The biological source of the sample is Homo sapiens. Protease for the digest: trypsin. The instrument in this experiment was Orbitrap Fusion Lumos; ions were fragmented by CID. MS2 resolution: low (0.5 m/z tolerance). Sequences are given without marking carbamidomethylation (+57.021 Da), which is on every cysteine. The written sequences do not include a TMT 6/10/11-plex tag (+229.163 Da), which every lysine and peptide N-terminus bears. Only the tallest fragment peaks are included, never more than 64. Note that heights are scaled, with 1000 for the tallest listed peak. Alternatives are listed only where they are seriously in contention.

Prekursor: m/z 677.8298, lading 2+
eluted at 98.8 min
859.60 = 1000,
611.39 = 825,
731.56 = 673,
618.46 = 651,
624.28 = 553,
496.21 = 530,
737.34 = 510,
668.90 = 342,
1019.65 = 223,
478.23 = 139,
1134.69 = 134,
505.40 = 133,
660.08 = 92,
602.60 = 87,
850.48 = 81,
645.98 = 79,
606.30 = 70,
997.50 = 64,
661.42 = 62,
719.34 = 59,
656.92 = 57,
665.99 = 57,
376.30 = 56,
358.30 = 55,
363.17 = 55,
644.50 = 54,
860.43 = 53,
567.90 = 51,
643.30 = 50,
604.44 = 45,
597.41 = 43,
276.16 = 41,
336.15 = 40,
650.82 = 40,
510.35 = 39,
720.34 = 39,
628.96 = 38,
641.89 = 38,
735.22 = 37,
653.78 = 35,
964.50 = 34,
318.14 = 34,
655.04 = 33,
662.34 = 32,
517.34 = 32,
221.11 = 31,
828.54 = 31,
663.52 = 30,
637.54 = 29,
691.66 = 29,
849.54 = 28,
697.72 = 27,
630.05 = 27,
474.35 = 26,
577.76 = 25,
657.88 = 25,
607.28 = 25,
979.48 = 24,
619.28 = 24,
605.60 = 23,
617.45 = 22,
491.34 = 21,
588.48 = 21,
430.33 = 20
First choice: QFILQCDSD
Conf.: confident, 99%
Modifications: only the fixed ones
Calculated mass: 1353.6438 Da
Error: +1.0 ppm
Share of listed intensity explained: 69%
Bonds covered: 7 of 8
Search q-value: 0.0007
Marked peaks:
221.11 → y_2
336.15 → y_3
496.21 → y_4
624.28 → y_5
737.34 → y_6
850.48 → y_7
997.50 → y_8
358.30 → b_1
505.40 → b_2
618.46 → b_3
731.56 → b_4
859.60 → b_5
1019.65 → b_6
1134.69 → b_7
318.14 → y_3-H2O
478.23 → y_4-H2O
606.30 → y_5-H2O
719.34 → y_6-H2O
979.48 → y_8-H2O
668.90 → parent-H2O²⁺
619.28 → b_3 13C
860.43 → b_5 13C